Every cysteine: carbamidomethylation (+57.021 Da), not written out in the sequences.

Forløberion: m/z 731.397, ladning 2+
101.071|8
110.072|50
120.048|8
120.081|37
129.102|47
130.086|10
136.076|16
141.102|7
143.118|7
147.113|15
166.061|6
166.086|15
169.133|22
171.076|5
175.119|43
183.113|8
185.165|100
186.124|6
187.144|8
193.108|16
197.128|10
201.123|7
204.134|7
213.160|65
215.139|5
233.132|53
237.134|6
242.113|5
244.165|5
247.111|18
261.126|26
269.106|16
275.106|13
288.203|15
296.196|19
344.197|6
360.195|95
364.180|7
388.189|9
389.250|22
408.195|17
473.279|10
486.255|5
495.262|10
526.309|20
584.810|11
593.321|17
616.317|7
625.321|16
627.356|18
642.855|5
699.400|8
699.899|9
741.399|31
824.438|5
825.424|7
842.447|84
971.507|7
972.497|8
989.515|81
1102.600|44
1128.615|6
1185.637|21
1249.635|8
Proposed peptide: LVM[+15.9949]LFTNTHTIR
ID confidence: secure
Molecular formula: C65H108N18O18S | Calculated monoisotopic mass: 1460.7810 Da | Bonds covered: 10 of 11 | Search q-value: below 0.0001 | Protein: Lysine--tRNA ligase (lysS, B6EMX2) | Residues: 478-489 | Stretches of unproven order: L1-V2
Annotation: {"110.07": "imm. H", "120.08": "imm. F", "175.12": "y1", "185.17": "a2", "187.14": "internal TI-CO", "197.13": "internal TI-H2O", "213.16": "b2", "215.14": "internal TI", "233.13": "internal M[+15.9949]L-CO", "247.11": "internal VM[+15.9949]", "261.13": "internal M[+15.9949]L", "288.20": "y2", "296.20": "b3-CH4SO", "360.20": "b3", "389.25": "y3", "408.20": "internal M[+15.9949]LF", "473.28": "b4", "486.26": "y8-H2O^2", "495.26": "y8^2", "526.31": "y4", "593.32": "y10-CH4SO^2", "616.32": "y10-H2O^2", "625.32": "y10^2", "627.36": "y5", "699.40": "prec-CH4SO^2", "699.90": "prec-CH4SO^2 13C", "741.40": "y6", "824.44": "y7-H2O", "825.42": "y7-NH3", "842.45": "y7", "971.51": "y8-H2O", "972.50": "y8-NH3", "989.52": "y8", "1102.60": "y9", "1185.64": "y10-CH4SO", "1249.64": "y10"}

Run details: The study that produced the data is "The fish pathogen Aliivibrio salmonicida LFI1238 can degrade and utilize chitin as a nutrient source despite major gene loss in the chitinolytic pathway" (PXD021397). The sample material stems from Aliivibrio salmonicida LFI1238. Experimental condition: strain: LFI1238; medium: minimal medium with 1% beta-chitin as sole carbon source; time: mid-exponential phase. The peptides come from proteins digested with trypsin. The instrument in this experiment was Q Exactive; ions were fragmented by HCD.